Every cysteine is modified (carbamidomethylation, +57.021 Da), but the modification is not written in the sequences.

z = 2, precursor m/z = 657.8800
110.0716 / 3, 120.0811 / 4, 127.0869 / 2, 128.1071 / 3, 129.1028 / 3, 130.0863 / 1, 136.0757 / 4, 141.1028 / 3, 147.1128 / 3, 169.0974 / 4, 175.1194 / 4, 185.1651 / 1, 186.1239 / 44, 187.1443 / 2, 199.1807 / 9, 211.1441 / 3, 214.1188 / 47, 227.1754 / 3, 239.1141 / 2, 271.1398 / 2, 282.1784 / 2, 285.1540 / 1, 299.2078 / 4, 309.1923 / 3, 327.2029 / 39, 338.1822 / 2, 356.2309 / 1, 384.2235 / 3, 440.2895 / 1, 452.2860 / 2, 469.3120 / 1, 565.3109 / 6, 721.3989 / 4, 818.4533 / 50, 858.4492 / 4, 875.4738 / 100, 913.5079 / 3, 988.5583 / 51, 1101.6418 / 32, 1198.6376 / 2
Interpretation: NVLLGPGVNIYR (0.99)
Mods: none
Intensity explained: 90%
Cleavages seen: 8 of 11
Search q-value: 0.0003
Annotation:
y1	175.12
y2	338.18
y4	565.31
y6	721.40
y7	818.45
y8	875.47
y9	988.56
y10	1101.64
b2	214.12
b3	327.20
b4	440.29
y8-NH3	858.45
b3-H2O	309.19
a2	186.12
a3	299.21
int. LL-CO	199.18
int. LL	227.18
int. GVN	271.14
int. GVNI	384.22
Imm-Y	136.08

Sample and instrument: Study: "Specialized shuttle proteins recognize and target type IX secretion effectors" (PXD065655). Material from Flavobacterium johnsoniae was analysed. Experimental condition: strain: CJ1827 (streptomycin-resistant derivative of ATCC 17061); material: cell lysate; medium: Casitone Yeast Extract (CYE); extract: anti-GFP co-immunoprecipitation after DSSO cross-linking. The peptides come from proteins digested with trypsin. Spectra were acquired on Q Exactive Plus. These are deconvoluted peaks, so an ion of higher charge, the precursor included, can appear at its 1+ m/z.